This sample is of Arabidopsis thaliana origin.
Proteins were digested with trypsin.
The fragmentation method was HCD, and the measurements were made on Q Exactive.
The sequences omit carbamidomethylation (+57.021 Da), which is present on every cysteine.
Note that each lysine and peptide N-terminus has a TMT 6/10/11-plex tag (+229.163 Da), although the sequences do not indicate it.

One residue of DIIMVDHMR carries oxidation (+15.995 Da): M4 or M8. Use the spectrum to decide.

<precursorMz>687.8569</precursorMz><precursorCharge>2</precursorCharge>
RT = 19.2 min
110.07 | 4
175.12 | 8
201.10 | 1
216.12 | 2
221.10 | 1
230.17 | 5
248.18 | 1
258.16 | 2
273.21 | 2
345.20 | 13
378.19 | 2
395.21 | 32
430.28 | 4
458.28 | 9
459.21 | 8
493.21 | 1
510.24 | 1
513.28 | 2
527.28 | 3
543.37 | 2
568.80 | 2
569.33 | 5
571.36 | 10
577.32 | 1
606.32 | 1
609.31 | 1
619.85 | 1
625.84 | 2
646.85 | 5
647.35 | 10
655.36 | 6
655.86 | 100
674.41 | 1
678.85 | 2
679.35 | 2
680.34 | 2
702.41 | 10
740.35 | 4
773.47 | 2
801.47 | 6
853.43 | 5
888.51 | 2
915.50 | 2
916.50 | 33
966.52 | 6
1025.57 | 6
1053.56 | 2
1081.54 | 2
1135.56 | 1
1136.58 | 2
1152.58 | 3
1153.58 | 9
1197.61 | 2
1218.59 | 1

Site: M8. Peptide: DIIMVDHM[Oxidation]R. Looking at b4+ at 702.41, b5+ at 801.47 and b6+ at 916.50, the match is with M8, not with M4.

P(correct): 0.99
What each peak is:
655.86,precursor-CH4SO++
916.50,b6+
395.21,y3-CH4SO+
345.20,b1+
571.36,b3+
702.41,b4+
458.28,b2+
459.21,y3+
175.12,y1+
966.52,y8-CH4SO+
801.47,b5+
1025.57,a7+
853.43,y7-CH4SO+
230.17,whole tag
430.28,a2+
110.07,imm H
740.35,y6-CH4SO+
527.28,b7++
679.35,precursor-NH3++
1053.56,b7+
543.37,a3+
773.47,a5+
678.85,precursor-H2O++
258.16,y2-CH4SO+
609.31,y5-CH4SO+
510.24,y4-CH4SO+
674.41,a4+